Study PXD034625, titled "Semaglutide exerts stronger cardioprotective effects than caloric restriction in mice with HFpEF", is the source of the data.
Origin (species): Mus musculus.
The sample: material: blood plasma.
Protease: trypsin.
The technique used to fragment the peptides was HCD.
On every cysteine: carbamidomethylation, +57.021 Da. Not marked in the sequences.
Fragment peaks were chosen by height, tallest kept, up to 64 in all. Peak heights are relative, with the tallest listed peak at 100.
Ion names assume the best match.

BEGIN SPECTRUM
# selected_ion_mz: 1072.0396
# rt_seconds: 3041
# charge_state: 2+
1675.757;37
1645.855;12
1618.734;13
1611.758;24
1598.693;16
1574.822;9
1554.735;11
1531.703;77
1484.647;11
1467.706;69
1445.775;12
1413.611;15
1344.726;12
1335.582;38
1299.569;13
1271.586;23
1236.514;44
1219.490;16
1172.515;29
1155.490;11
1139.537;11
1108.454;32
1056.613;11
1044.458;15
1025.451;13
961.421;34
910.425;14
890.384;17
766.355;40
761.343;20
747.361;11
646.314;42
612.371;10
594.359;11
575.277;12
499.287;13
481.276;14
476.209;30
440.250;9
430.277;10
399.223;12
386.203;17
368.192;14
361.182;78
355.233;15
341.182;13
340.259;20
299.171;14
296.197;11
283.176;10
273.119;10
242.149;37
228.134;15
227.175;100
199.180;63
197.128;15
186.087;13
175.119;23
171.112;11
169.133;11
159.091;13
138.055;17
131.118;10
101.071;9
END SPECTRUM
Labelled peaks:
m/z 175.119: y1 +R
m/z 361.182: y3 +GE
m/z 476.209: y4 +D
m/z 575.277: y5 +V
m/z 646.314: y6 +A
m/z 761.343: y7 +D
m/z 890.384: y8 +E
m/z 961.421: y9 +A
m/z 1108.454: y10 +M(+15.99)
m/z 1236.514: y11 +Q
m/z 1335.582: y12 +V
m/z 1531.703: y14 +PV
m/z 766.355: y14 2+
m/z 1618.734: y15 +S
m/z 1675.757: y16 +G
m/z 227.175: b2 +II
m/z 340.259: b3 +L
m/z 612.371: b6 +QGS
m/z 1044.458: y10-CH4SO
m/z 1172.515: y11-CH4SO
m/z 1219.490: y11-NH3
m/z 1271.586: y12-CH4SO
m/z 1467.706: y14-CH4SO
m/z 1554.735: y15-CH4SO
m/z 1611.758: y16-CH4SO
m/z 594.359: b6-H2O
m/z 199.180: a2
m/z 169.133: int PV-CO
m/z 186.087: int QG
m/z 197.128: int PV
m/z 242.149: int LQ
m/z 273.119: int QGS
m/z 296.197: int PVV
m/z 299.171: int LQG
m/z 341.182: int GSPV
m/z 355.233: int ILQ
m/z 386.203: int LQGS
m/z 101.071: imm(Q)
Suggested sequence: IILQGSPVVQM(+15.99)AEDAVDGER
ID confidence: near certain, 99%
Modified residues: oxidation on M11
Chemical formula: C90H151N25O33S
Calculated mass: 2142.0627 Da
Mass error: +0.9 ppm
Backbone bonds with an ion: 16 of 19
Protein match: Complement C3 (C3, P01027)
Location: 980-999
Observed mass: 2142.065 Da
Probable second peptide in the scan: GIGMWNANCLDYSDDALAR (2+), giving b2 171.112, b3 228.134, y4 430.277, y7 747.361, y8 910.425, y9 1025.451